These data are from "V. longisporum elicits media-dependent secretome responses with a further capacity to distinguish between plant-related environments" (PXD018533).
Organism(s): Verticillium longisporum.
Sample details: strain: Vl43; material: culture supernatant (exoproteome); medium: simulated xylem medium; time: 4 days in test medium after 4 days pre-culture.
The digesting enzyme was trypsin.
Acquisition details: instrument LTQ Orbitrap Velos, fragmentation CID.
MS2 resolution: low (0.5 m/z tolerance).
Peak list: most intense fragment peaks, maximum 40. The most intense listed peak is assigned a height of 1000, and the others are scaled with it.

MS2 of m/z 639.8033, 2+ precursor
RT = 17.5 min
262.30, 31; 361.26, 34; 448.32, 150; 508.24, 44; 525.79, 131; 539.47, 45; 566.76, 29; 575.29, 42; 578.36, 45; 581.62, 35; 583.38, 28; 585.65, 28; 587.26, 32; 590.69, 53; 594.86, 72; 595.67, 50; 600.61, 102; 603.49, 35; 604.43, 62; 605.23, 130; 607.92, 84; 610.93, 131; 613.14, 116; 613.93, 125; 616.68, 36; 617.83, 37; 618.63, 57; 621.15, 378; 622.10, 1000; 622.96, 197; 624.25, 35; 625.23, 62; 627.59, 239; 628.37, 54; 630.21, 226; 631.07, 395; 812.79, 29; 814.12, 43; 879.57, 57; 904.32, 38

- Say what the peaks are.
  [(262.30, "y2 +DK"), (361.26, "y3 +V"), (448.32, "y4 +S"), (879.57, "y8"), (525.79, "y10 2+ +NG"), (583.38, "y11 2+ +D"), (631.07, "parent-H2O 2+")]

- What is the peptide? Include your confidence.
  LDNGGQM(ox)VSVDK (99%)

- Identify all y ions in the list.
  y2, y3, y4, y8, y10 and y11.